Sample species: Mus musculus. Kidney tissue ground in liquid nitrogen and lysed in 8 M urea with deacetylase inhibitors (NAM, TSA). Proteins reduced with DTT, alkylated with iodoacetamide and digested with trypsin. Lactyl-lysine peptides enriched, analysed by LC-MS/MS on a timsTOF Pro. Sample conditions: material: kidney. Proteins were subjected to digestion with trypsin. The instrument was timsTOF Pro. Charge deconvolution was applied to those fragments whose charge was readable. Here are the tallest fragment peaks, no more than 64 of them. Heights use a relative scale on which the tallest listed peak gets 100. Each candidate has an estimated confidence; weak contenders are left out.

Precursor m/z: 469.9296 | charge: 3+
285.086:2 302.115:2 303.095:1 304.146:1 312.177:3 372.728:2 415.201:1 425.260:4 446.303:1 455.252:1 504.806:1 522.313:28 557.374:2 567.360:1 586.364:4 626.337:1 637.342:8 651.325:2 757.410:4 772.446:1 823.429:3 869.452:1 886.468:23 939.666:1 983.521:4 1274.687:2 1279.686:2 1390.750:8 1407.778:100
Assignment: K[+86.0368]EKIWDPIHR [60%] / KEK[+86.0368]IWDPIHR [25%]
Interpreted peaks (top candidate):
y(2) 312.177
y(3) 425.260
y(4) 522.313
y(5) 637.342
y(6) 823.429
b(6) 886.468
b(7) 983.521
b(3)-NH3 455.252
b(4)-H2O 567.360
b(6)-NH3 869.452
p 1407.778
IWD internal 415.201